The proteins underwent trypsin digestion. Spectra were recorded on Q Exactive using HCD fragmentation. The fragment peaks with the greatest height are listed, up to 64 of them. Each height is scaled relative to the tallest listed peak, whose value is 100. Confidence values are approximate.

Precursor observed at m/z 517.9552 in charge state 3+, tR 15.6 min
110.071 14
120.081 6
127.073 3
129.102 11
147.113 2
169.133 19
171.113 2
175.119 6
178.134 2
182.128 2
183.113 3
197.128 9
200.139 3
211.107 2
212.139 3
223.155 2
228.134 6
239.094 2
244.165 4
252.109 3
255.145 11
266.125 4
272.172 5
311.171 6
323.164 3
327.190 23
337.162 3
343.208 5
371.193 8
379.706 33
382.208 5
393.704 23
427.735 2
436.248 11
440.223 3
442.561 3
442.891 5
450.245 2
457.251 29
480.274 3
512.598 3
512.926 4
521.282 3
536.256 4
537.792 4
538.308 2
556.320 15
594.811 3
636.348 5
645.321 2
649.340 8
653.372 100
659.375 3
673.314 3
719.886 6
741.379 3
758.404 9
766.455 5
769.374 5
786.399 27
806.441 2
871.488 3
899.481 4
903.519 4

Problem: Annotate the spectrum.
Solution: y6 (653.37), y4 (457.25), b7 (786.40), y6^2 (327.19), b7^2 (393.70), internal PV-28 (169.13), y5 (556.32), immonium H (110.07), y2-17 (255.15), internal PV (197.13), a7 (758.40), b6 (649.34), internal PVN (311.17), y1 (175.12), y13^2 (719.89), b7-17 (769.37), y7 (766.46), internal PVNA (382.21), y6-17 (636.35), y3 (343.21), y2 (272.17), internal HQ (266.13), b8 (899.48), y8 (903.52), internal NH (252.11), y4-17 (440.22), b5 (521.28), a8 (871.49), b8^2 (450.25), b2 (171.11)

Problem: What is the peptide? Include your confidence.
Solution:
- LGVNHQHIPVNAPR [99%]

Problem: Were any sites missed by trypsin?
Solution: Zero missed sites.

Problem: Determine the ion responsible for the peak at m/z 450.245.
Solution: Assignment for m/z 450.245: b8^2, i.e. the first 8 residues (LGVNHQHI), charge 2+.

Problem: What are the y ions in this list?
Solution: y1, y2, y3, y4, y5, y6, y7, y8 and y13.